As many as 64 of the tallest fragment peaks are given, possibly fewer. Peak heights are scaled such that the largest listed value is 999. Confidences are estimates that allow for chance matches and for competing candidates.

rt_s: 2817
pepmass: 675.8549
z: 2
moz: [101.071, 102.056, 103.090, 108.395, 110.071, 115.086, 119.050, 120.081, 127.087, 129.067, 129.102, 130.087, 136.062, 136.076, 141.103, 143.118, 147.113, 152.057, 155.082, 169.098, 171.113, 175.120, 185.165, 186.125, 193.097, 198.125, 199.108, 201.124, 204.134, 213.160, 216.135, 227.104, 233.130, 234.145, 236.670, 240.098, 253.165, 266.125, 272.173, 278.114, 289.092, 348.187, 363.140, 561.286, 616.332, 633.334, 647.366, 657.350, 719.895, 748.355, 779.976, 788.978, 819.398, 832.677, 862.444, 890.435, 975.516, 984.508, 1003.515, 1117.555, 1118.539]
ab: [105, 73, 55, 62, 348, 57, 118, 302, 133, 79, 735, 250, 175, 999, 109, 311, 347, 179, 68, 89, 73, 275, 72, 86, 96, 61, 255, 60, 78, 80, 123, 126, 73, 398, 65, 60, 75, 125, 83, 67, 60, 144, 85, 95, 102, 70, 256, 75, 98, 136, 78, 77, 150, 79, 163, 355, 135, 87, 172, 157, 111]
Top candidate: LRE[+57.0215]YEAALNSK
Reliability: doubtful, 30%
Close rivals: LREYE[+57.0215]AALNSK (doubtful, 30%); [+57.0215]-LREYEAALNSK (doubtful, 25%)
The fragments leave the site open.
Observed mass: 1349.695 Da
Assignments (best match):
147.113,y1 +K
234.145,y2 +S
348.187,y3 +N
748.355,b5
819.398,b6 +A
890.435,b7 +A
1003.515,b8 +L
1117.555,b9 +N
129.102,y1-H2O
130.087,y1-NH3
216.135,y2-H2O
253.165,b2-NH3
862.444,a7
102.056,imm(E)
136.076,imm(Y)

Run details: Organisms in this study: Escherichia coli and Homo sapiens. The sample: strain: HEK-293; material: cells; method: Q Exactive, data-dependent HCD, unlabeled. Protease used: trypsin. The peptide ions were fragmented by HCD.